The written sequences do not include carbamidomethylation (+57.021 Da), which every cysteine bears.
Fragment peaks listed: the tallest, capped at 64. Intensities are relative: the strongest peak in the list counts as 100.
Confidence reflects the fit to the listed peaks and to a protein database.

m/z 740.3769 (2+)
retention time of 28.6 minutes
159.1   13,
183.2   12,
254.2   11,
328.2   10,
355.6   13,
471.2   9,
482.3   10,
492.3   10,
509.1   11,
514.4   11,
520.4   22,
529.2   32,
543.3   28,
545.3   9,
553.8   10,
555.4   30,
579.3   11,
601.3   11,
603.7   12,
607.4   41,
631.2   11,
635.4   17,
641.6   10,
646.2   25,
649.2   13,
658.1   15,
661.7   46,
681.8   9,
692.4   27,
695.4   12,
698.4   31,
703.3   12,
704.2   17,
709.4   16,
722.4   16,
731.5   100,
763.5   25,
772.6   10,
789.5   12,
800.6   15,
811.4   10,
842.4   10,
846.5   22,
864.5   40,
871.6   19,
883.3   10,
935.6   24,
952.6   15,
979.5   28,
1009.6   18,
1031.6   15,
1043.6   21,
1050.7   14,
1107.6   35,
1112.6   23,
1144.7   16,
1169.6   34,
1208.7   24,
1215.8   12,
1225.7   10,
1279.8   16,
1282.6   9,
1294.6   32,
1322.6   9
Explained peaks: 183.2 b2-H2O, 254.2 b3-H2O, 492.3 y4, 545.3 b6, 579.3 y5, 692.4 y6, 731.5 p-H2O²⁺, 763.5 y7, 864.5 y8, 935.6 y9, 1050.7 y10, 1107.6 y11, 1208.7 y12, 1279.8 y13
Proposed sequence: VTATGDATALSGIM(+15.99)R
Est. probability: 99%
PTMs: oxidation on M14; Chemical formula: C60H106N18O23S; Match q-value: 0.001; Neutral mass: 1478.739 Da

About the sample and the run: Conditions of this sample: run type: fraction series; organism: Candidatus Nanohaloarchaeum antarcticus with Halorubrum lacusprofundi (enrichment co-culture); material: cells (whole cell protein extract); extract: SDS-PAGE gel slice, in-gel trypsin digest; fraction: gel slice 175-315 kDa. Proteins were cut into peptides with trypsin. Measured on Orbitrap Fusion Lumos. Fragment masses are of low resolution, good to about 0.5 m/z.